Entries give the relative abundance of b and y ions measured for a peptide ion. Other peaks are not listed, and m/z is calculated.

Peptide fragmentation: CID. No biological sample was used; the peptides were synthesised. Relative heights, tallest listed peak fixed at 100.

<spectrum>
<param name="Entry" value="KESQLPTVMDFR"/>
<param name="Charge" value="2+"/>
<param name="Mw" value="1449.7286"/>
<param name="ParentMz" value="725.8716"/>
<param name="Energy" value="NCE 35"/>
<mz_values>258.145 322.187 342.190 345.177 433.215 437.214 442.248 473.235 565.282 568.255 586.320 597.303 638.816 661.824 667.323 683.372 768.371 784.420 865.424 883.488 978.508 1014.529 1106.566 1129.556 1193.598 1276.624 1322.641</mz_values>
<intensity_values>4 62 1 2 1 3 1 1 1 10 18 1 1 5 3 6 5 1 100 5 17 3 4 81 20 2 12</intensity_values>
<ion>"b2" "y2" "b6++" "b3" "y7++" "y3" "b8++" "b4" "b10++" "y4" "b5" "y10++" "b11++" "y11++" "y5" "b6" "y6" "b7" "y7" "b8" "y8" "b9" "y9" "b10" "y10" "b11" "y11"</ion>
</spectrum>

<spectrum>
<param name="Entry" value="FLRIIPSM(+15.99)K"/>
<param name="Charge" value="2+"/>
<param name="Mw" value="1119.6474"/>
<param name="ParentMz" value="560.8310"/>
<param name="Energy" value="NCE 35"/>
<mz_values>261.160 294.148 296.162 322.218 370.745 381.180 414.261 417.261 478.233 487.297 530.345 591.317 643.429 704.401 740.482 827.514 860.502 973.586 974.549</mz_values>
<intensity_values>28 6 1 1 1 4 24 6 56 2 16 3 100 4 4 11 4 4 22</intensity_values>
<ion>"b2" "y2" "y5++" "b5++" "b6++" "y3" "b7++" "b3" "y4" "y8++" "b4" "y5" "b5" "y6" "b6" "b7" "y7" "y8" "b8"</ion>
</spectrum>

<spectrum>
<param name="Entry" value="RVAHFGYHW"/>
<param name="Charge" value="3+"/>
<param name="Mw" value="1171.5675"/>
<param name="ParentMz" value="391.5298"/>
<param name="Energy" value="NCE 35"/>
<mz_values>164.111 205.097 232.640 253.113 256.177 281.624 306.174 327.214 334.685 342.156 355.158 416.217 423.688 459.206 464.273 484.746 505.219 508.741 562.241 611.341 668.363 709.309 831.426 846.368 917.405</mz_values>
<intensity_values>1 39 55 1 3 1 15 52 16 9 56 16 4 1 88 100 14 1 44 4 5 34 28 1 1</intensity_values>
<ion>"b3++" "y1" "b4++" "y3++" "b2" "y4++" "b5++" "b3" "b6++" "y2" "y5++" "b7++" "y6++" "y7++" "b4" "b8++" "y3" "y8++" "y4" "b5" "b6" "y5" "b7" "y6" "y7"</ion>
</spectrum>

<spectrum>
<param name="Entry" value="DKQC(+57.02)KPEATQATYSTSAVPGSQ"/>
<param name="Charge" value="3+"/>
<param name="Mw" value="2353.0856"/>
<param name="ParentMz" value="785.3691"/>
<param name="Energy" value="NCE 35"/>
<mz_values>234.108 244.129 291.130 372.188 379.187 388.183 443.708 479.227 487.251 529.750 532.218 558.288 593.780 629.298 645.320 660.313 679.822 746.368 757.366 761.354 804.870 833.400 855.394 898.910 911.945 934.428 957.446 983.962 991.960 996.463 1032.489 1055.989 1058.494 1061.000 1097.511 1104.516 1168.548 1186.552 1257.589 1296.607 1358.637 1397.654 1521.700</mz_values>
<intensity_values>1 1 1 1 1 21 1 1 1 1 1 1 1 1 1 1 1 1 1 1 1 1 1 1 1 3 1 100 1 1 1 1 1 1 1 4 1 1 1 1 1 1 1</intensity_values>
<ion>"y2" "b2" "y3" "b3" "b6++" "y4" "b7++" "b8++" "y5" "b9++" "b4" "y6" "b10++" "b11++" "y7" "b5" "b12++" "y8" "b6" "b13++" "b14++" "y9" "b15++" "b16++" "y18++" "b17++" "b8" "b18++" "y19++" "y10" "b19++" "y20++" "b9" "b20++" "y11" "b21++" "y12" "b10" "b11" "y13" "b12" "y14" "b13"</ion>
</spectrum>

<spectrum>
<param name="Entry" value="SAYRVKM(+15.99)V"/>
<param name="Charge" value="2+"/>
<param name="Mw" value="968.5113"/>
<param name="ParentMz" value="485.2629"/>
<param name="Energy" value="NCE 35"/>
<mz_values>159.076 265.122 322.140 324.697 353.206 393.217 406.228 426.723 441.747 478.241 492.285 577.309 648.386 705.404 811.449 852.440 882.487</mz_values>
<intensity_values>3 23 1 1 2 9 22 49 4 8 1 11 6 100 16 1 1</intensity_values>
<ion>"b2" "y2" "b3" "y5++" "b6++" "y3" "y6++" "b7++" "y7++" "b4" "y4" "b5" "y5" "b6" "y6" "b7" "y7"</ion>
</spectrum>

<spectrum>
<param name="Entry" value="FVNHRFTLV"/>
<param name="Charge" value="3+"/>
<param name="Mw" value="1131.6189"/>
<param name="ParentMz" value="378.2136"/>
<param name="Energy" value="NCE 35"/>
<mz_values>118.086 231.170 247.144 249.627 318.197 327.677 332.218 361.187 386.727 401.211 443.748 451.735 479.286 493.283 498.246 508.277 635.388 654.347 772.446 801.415 902.463</mz_values>
<intensity_values>4 1 1 1 1 1 1 1 1 1 2 4 1 1 1 100 1 1 1 1 1</intensity_values>
<ion>"y1" "y2" "b2" "b4++" "y5++" "b5++" "y3" "b3" "y6++" "b6++" "y7++" "b7++" "y4" "y8++" "b4" "b8++" "y5" "b5" "y6" "b6" "b7"</ion>
</spectrum>

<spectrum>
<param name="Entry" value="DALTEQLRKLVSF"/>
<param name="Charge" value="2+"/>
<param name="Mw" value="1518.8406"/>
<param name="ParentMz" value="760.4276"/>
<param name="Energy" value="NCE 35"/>
<mz_values>253.118 300.155 352.187 401.203 464.248 465.271 495.808 528.296 530.246 560.330 584.838 593.366 610.854 634.372 658.304 667.396 677.888 702.914 749.467 771.388 862.551 927.489 990.609 1055.584 1119.652 1168.668 1220.700 1267.737 1333.784 1354.769</mz_values>
<intensity_values>7 10 3 14 2 2 5 7 6 6 71 15 35 100 12 30 29 90 22 9 21 41 28 46 18 21 22 7 1 1</intensity_values>
<ion>"y2" "b3" "y3" "b4" "b8++" "y4" "y8++" "b9++" "b5" "y9++" "b10++" "y5" "y10++" "b11++" "b6" "y11++" "b12++" "y12++" "y6" "b7" "y7" "b8" "y8" "b9" "y9" "b10" "y10" "b11" "y11" "b12"</ion>
</spectrum>

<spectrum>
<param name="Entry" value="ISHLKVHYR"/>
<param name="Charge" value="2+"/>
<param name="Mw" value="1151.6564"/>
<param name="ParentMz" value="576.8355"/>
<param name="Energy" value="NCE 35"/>
<mz_values>175.119 201.123 226.137 290.184 338.182 408.248 451.266 475.241 476.777 520.293 579.361 678.430 702.405 815.489 952.548 978.552</mz_values>
<intensity_values>7 1 3 2 40 6 22 36 100 40 1 14 64 40 8 7</intensity_values>
<ion>"y1" "b2" "b4++" "b5++" "y2" "y6++" "b4" "y3" "y7++" "y8++" "b5" "b6" "y5" "y6" "y7" "b8"</ion>
</spectrum>

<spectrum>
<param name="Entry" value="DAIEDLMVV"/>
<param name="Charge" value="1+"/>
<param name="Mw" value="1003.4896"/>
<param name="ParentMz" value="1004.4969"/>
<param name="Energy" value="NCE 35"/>
<mz_values>300.155 429.198 461.279 544.225 576.306 657.309 705.349 788.349 818.433 887.418 889.470</mz_values>
<intensity_values>1 1 1 2 1 9 1 33 1 100 1</intensity_values>
<ion>"b3" "b4" "y4" "b5" "y5" "b6" "y6" "b7" "y7" "b8" "y8"</ion>
</spectrum>

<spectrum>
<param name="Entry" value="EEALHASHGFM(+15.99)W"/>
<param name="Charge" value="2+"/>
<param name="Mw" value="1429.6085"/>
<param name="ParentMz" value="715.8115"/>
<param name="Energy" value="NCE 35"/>
<mz_values>205.097 259.092 326.158 330.130 352.133 426.179 438.204 443.214 466.715 494.708 499.201 540.249 551.250 556.222 580.273 586.769 613.767 651.290 651.310 693.281 738.342 780.313 851.350 875.401 932.422 988.409 1079.490 1101.493 1172.531 1226.526 1301.573</mz_values>
<intensity_values>1 2 1 5 21 1 1 2 2 6 3 15 4 5 12 16 100 19 19 15 5 13 20 12 5 23 20 4 2 3 1</intensity_values>
<ion>"y1" "b2" "b6++" "b3" "y2" "y7++" "b8++" "b4" "b9++" "y8++" "y3" "b10++" "y9++" "y4" "b5" "y10++" "b11++" "y11++" "b6" "y5" "b7" "y6" "y7" "b8" "b9" "y8" "b10" "y9" "y10" "b11" "y11"</ion>
</spectrum>

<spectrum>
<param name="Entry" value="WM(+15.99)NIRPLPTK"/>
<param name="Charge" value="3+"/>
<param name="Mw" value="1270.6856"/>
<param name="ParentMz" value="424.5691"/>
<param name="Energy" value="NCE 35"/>
<mz_values>147.113 278.179 334.122 345.213 356.229 359.179 412.771 448.165 458.297 464.247 469.793 512.773 543.310 555.350 561.249 563.297 711.451 717.350 824.535 927.487 938.578</mz_values>
<intensity_values>5 1 8 4 8 15 50 2 2 4 40 3 100 15 4 24 1 1 1 1 1</intensity_values>
<ion>"y1" "y5++" "b2" "y3" "y6++" "b5++" "y7++" "b3" "y4" "b7++" "y8++" "b8++" "y9++" "y5" "b4" "b9++" "y6" "b5" "y7" "b7" "y8"</ion>
</spectrum>

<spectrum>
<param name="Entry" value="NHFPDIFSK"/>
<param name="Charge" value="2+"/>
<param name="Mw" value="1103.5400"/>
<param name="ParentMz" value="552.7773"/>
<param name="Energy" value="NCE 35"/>
<mz_values>234.145 248.619 252.109 305.166 306.132 381.213 399.178 427.226 436.208 479.725 494.297 495.756 496.230 609.324 611.257 706.377 724.341 853.445 871.410 958.442 990.504</mz_values>
<intensity_values>5 1 45 1 1 13 42 1 1 1 29 24 10 3 14 90 5 100 8 4 1</intensity_values>
<ion>"y2" "b4++" "b2" "y5++" "b5++" "y3" "b3" "y7++" "b7++" "b8++" "y4" "y8++" "b4" "y5" "b5" "y6" "b6" "y7" "b7" "b8" "y8"</ion>
</spectrum>

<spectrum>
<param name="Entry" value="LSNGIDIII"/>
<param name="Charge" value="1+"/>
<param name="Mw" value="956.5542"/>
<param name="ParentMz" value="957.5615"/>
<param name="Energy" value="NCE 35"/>
<mz_values>358.270 372.188 473.297 485.272 586.381 600.299 643.403 713.383 757.445 826.467 844.477</mz_values>
<intensity_values>1 4 1 6 1 11 1 69 6 100 2</intensity_values>
<ion>"y3" "b4" "y4" "b5" "y5" "b6" "y6" "b7" "y7" "b8" "y8"</ion>
</spectrum>

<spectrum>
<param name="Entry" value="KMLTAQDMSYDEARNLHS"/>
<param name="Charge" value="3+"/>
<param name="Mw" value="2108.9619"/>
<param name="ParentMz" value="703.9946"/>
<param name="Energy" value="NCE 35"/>
<mz_values>235.622 237.641 243.109 260.143 337.189 349.191 356.193 373.227 394.702 413.712 460.222 470.236 471.225 474.274 545.312 552.757 596.273 626.337 673.370 697.374 719.307 783.336 788.397 818.855 820.874 826.417 869.378 877.895 919.438 925.921 934.438 941.444 991.441 1002.967 1006.470 1104.507 1169.533 1191.539 1284.560 1322.579 1413.603 1565.665</mz_values>
<intensity_values>1 1 7 1 1 1 4 6 1 10 3 2 2 3 10 1 5 10 4 17 4 9 10 17 10 14 43 21 12 53 56 15 100 6 6 3 2 3 3 3 1 1</intensity_values>
<ion>"y4++" "b4++" "y2" "b2" "b6++" "y6++" "y3" "b3" "b7++" "y7++" "b8++" "y4" "y8++" "b4" "b5" "y9++" "y10++" "y5" "b6" "y6" "y12++" "y13++" "b7" "y14++" "b14++" "y7" "y15++" "b15++" "b8" "y16++" "b16++" "y8" "y17++" "b17++" "b9" "y9" "b10" "y10" "b11" "y11" "b12" "y13"</ion>
</spectrum>